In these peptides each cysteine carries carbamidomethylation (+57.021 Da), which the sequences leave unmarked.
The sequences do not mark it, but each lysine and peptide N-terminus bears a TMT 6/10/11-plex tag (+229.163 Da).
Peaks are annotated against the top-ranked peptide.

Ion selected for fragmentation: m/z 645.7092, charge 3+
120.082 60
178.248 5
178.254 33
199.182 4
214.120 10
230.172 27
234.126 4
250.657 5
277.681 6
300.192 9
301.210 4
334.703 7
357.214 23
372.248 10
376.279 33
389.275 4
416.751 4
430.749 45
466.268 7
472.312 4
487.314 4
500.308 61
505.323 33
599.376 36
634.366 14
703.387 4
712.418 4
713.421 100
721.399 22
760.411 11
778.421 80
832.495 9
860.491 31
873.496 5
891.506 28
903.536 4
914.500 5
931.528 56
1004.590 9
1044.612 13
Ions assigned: 713.421 (b5), 778.421 (y5), 500.308 (b3), 120.082 (imm(F)), 931.528 (b7), 599.376 (b4), 505.323 (y2), 376.279 (y1), 860.491 (b6), 891.506 (y6), 230.172 (cleaved tag), 721.399 (y4), 634.366 (y3), 1044.612 (b8), 760.411 (y5-H2O), 372.248 (b2), 214.120 (VN internal), 1004.590 (y7), 832.495 (a6), 914.500 (b7-NH3), 873.496 (y6-H2O), 472.312 (a3), 903.536 (a7), 301.210 (b1), 703.387 (y4-H2O), 487.314 (y2-H2O)
Rank 1: AAQVNFAILGSEEK, 0.99
PTMs: only the fixed ones
Precursor error: +9.2 ppm
Explained intensity: 81%
Residues whose order the peaks leave open: none

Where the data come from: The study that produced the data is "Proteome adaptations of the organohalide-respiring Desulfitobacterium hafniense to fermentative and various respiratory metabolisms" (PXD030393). Origin (species): Desulfitobacterium hafniense DCB-2. Sample conditions: strain: DCB-2; material: cells; extract: OFF-Gel peptide fraction; fraction: 03. The digesting enzyme was trypsin. Setup: Orbitrap Fusion Lumos, HCD.